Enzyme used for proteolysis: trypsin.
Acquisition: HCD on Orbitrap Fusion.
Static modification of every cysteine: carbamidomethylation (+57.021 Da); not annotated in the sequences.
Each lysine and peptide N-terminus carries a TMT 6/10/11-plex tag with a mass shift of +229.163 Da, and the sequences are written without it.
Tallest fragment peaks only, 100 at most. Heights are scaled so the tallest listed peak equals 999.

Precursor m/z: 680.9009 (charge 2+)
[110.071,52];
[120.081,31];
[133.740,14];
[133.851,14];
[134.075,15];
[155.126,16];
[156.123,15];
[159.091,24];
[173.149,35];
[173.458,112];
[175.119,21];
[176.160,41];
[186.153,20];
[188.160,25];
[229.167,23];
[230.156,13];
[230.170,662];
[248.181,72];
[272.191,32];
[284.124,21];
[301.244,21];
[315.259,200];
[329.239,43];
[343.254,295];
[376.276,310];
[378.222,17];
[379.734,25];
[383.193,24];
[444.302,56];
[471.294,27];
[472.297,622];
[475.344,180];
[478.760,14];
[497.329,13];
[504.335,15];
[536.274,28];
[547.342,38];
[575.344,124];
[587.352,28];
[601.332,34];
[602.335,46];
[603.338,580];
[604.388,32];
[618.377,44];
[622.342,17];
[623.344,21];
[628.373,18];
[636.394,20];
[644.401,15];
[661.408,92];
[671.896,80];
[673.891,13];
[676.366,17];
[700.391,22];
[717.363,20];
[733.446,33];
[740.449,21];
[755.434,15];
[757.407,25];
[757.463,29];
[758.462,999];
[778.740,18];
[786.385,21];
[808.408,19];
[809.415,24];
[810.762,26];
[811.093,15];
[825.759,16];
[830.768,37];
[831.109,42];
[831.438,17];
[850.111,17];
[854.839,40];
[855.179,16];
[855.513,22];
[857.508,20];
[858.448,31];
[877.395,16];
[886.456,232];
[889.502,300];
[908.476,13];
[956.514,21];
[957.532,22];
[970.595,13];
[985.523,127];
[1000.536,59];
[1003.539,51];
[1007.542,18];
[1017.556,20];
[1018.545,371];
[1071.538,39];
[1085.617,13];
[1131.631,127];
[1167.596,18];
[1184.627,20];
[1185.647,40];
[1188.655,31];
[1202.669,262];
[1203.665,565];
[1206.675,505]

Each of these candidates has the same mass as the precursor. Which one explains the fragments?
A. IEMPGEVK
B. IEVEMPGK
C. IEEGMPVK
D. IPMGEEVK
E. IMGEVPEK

IEMPGEVK, listed as A. The counts of b and y ions that match are 15 for A, 7 for B, 9 for C, 9 for D and 4 for E.

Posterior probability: 0.99
Peaks accounted for: 230.170 (intact tag), 284.124 (internal PGE), 315.259 (a1), 343.254 (b1), 376.276 (y1), 379.734 (y5^2+), 383.193 (internal PGEV), 444.302 (a2), 472.297 (b2), 475.344 (y2), 575.344 (a3), 603.338 (b3), 604.388 (y3), 661.408 (y4), 671.896 (precursor-H2O^2+), 700.391 (b4), 740.449 (y5-H2O), 757.407 (b5), 758.462 (y5), 886.456 (b6), 889.502 (y6), 957.532 (a7), 985.523 (b7), 1000.536 (y7-H2O), 1018.545 (y7)